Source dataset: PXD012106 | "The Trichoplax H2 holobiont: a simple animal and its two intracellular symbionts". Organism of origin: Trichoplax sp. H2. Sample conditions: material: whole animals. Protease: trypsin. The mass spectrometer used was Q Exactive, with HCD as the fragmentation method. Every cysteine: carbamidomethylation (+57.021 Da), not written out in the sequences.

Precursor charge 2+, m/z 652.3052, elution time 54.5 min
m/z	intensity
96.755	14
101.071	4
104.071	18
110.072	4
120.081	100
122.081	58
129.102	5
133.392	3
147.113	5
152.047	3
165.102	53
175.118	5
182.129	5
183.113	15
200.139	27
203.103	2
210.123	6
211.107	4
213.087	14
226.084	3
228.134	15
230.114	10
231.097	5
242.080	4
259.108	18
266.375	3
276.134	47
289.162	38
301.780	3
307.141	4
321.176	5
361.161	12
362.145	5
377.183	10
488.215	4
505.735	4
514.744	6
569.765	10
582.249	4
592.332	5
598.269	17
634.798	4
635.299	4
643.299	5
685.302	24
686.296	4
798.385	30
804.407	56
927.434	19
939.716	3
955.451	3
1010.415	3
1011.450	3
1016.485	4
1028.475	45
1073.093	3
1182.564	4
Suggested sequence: FQTELSGHDNR, firm, 99%
PTMs: none | Formula: C54H82N18O20 | Monoisotopic mass: 1302.5953 Da | Error: +0.4 ppm | Intensity explained: 53% | Backbone bonds with an ion: 7 of 10 | Source protein: SH3 domain-containing protein (TRIADDRAFT_59818, B3S6I6) | Residues: 1755-1765 | Order not fixed by the main ion series: F1-Q2, G7-D9
Fragment ions:
| m/z | ion |
|---|---|
| 175.12 | y1 |
| 289.16 | y2 |
| 598.27 | y5 |
| 685.30 | y6 |
| 798.39 | y7 |
| 927.43 | y8 |
| 1028.48 | y9 |
| 514.74 | y9 2+ |
| 276.13 | b2 |
| 377.18 | b3 |
| 1011.45 | y9-NH3 |
| 505.74 | y9-H2O 2+ |
| 569.77 | y10-H2O 2+ |
| 259.11 | b2-NH3 |
| 488.22 | b4-H2O |
| 643.30 | prec-H2O 2+ |
| 203.10 | int. TE-CO |
| 213.09 | int. TE-H2O |
| 230.11 | int. QT |
| 231.10 | int. TE |
| 101.07 | imm Q |
| 110.07 | imm H |
| 120.08 | imm F |